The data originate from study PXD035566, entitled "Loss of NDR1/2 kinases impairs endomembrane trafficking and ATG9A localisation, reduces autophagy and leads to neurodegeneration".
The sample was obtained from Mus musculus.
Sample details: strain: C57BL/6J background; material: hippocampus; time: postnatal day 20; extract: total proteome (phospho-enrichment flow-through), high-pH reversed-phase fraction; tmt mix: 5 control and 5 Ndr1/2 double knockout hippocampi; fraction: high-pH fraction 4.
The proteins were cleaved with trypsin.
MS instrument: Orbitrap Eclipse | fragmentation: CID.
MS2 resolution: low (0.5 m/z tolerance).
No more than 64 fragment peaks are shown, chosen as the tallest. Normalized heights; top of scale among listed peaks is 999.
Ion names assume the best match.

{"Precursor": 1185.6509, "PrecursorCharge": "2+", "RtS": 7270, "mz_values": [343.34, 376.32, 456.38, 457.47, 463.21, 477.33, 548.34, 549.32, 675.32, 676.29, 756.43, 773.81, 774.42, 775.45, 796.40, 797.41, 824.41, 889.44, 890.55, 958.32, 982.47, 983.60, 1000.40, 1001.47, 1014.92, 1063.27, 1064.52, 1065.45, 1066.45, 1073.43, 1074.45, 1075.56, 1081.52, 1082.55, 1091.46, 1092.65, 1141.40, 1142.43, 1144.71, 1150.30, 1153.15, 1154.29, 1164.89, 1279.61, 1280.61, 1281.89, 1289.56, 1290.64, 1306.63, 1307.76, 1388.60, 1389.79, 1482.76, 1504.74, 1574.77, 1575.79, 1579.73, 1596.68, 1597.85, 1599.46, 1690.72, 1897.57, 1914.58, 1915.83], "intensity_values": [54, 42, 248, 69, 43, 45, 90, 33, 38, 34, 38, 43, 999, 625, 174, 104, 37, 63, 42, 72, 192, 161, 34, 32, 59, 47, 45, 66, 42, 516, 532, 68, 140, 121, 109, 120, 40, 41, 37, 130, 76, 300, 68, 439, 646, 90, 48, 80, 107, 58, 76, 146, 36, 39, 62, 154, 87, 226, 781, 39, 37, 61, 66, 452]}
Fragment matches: 774.42: y(5), 775.45: y(5) 13C, 1074.45: y(7)-NH3, 1073.43: y(7)-H2O, 1279.61: b(11), 456.38: b(2), 1596.68: b(13), 982.47: b(8), 796.40: b(6), 1081.52: b(9), 1082.55: b(9) 13C, 1091.46: y(7), 797.41: b(6) 13C, 548.34: y(3), 1579.73: b(13)-NH3, 1388.60: y(10), 457.47: b(2) 13C, 1075.56: y(7)-NH3 13C, 889.44: y(6), 1574.77: y(12), 343.34: b(1), 1289.56: y(9), 1064.52: b(9)-NH3, 477.33: y(2), 890.55: y(6) 13C, 376.32: y(1), 756.43: y(5)-H2O, 549.32: y(3) 13C
Interpretation: [TMT6plex]-IIPGADADVVVW[Oxidation]DPEATK[TMT6plex] 90%
Molecular formula: C102[13C]8H174N22[15N]2O33
Calculated monoisotopic mass: 2369.2884 Da
Bond coverage: 11 of 17
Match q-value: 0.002
Protein: Dihydropyrimidinase-related protein 5 (Dpysl5, Q9EQF6)
Measured neutral mass: 2369.287 Da